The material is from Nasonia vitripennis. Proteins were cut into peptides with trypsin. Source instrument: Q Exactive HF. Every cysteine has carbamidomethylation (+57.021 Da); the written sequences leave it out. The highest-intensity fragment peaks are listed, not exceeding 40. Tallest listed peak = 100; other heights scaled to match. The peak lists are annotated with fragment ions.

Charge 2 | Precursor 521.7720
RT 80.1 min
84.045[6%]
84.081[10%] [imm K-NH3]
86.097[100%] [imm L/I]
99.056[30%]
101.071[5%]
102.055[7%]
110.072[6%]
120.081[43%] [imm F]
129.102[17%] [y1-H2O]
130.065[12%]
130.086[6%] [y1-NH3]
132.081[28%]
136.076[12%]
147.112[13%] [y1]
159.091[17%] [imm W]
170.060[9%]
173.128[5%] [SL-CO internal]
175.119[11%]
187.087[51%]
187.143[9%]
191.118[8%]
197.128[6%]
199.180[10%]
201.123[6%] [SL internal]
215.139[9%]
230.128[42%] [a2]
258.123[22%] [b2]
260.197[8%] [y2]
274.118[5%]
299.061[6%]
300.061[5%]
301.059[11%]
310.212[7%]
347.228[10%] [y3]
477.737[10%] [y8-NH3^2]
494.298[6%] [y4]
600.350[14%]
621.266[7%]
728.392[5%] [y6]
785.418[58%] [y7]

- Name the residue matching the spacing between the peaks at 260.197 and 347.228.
  Gap: 87.031 | Match: serine (S) | Residue mass: 87.032

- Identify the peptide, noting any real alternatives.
  1. AWGSFFSLK [very strong, 99%]

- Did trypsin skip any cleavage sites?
  Zero.

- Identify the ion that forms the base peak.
  m/z 86.097: imm L/I, the immonium ion of leucine or isoleucine.